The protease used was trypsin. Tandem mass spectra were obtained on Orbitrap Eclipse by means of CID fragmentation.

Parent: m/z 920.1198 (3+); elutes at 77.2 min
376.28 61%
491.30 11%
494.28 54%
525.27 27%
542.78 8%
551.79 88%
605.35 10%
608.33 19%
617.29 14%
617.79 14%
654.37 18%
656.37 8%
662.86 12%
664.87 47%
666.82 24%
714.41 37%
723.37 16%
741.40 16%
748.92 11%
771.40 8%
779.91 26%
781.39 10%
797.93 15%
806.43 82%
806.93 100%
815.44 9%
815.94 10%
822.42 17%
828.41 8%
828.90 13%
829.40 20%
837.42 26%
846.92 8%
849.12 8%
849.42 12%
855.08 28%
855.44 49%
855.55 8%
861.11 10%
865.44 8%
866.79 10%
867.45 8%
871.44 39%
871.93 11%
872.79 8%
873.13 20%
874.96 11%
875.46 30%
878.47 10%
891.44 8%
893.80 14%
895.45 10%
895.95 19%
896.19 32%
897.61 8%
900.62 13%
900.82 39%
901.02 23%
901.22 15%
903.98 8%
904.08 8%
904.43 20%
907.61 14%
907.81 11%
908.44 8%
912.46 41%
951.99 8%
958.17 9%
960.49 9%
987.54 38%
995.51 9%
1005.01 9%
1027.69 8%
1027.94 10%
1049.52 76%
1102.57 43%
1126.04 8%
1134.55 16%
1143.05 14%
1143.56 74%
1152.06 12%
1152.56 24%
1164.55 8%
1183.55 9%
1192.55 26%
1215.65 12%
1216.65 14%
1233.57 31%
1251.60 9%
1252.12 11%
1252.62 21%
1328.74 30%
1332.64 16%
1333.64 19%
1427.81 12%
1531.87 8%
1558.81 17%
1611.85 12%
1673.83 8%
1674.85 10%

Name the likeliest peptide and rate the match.
[TMT6plex]-GRTNTLDDIIVS[Phospho]DHGNSYDK[TMT6plex]
Probability: 0.99
Other candidates: n/a

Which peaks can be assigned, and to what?
376.28 = y1; 491.30 = y2; 494.28 = b7++; 525.27 = y7++; 542.78 = b8-H2O++; 551.79 = b8++; 608.33 = b9++; 617.29 = y9-H3PO4++; 617.79 = y9-H3PO4++ isotope; 654.37 = y3; 664.87 = b10++; 666.82 = y10-H3PO4++; 714.41 = b11++; 723.37 = y11-H3PO4++; 741.40 = y4; 748.92 = b12-H3PO4++; 779.91 = y12-H3PO4++; 806.43 = b13-H3PO4++; 806.93 = b13-H3PO4++ isotope; 828.90 = y12++; 829.40 = y12++ isotope; 855.44 = y5; 874.96 = b14-H3PO4++; 895.45 = y6-NH3; 912.46 = y6; 960.49 = b16-H3PO4++; 987.54 = b7; 1049.52 = y7; 1102.57 = b8; 1143.05 = b19-H3PO4++; 1164.55 = y8; 1215.65 = b9; 1233.57 = y9-H3PO4; 1328.74 = b10; 1332.64 = y10-H3PO4; 1333.64 = y10-H3PO4 isotope; 1427.81 = b11; 1558.81 = y12-H3PO4; 1611.85 = b13-H3PO4; 1673.83 = y13-H3PO4; 1674.85 = y13-H3PO4 isotope